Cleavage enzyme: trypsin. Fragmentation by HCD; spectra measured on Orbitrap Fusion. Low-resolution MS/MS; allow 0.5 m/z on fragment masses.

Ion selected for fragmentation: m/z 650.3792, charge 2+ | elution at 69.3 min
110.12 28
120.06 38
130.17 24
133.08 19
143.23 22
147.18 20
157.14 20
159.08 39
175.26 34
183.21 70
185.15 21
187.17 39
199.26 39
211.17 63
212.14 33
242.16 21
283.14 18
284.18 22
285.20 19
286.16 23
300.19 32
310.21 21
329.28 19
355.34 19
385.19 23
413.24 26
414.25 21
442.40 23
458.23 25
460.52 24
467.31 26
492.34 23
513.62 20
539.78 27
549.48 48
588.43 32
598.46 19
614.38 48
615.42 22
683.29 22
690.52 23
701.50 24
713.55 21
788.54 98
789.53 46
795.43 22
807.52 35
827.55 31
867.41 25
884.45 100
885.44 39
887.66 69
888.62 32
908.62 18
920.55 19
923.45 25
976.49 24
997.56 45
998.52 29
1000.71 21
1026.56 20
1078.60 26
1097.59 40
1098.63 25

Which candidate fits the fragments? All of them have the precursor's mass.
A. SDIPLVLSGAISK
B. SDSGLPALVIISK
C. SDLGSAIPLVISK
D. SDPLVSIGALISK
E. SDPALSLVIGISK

It's D: SDPLVSIGALISK.

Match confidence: 0.99
Ion assignments: 130.17 y1-NH3; 147.18 y1; 175.26 a2; 185.15 b2-H2O; 300.19 b3; 329.28 y3-H2O; 385.19 a4; 413.24 b4; 442.40 y4-H2O; 549.48 y11 2+; 588.43 y6; 701.50 y7; 788.54 y8; 789.53 y8 M+1; 887.66 y9; 888.62 y9 M+1; 1000.71 y10; 1097.59 y11; 1098.63 y11 M+1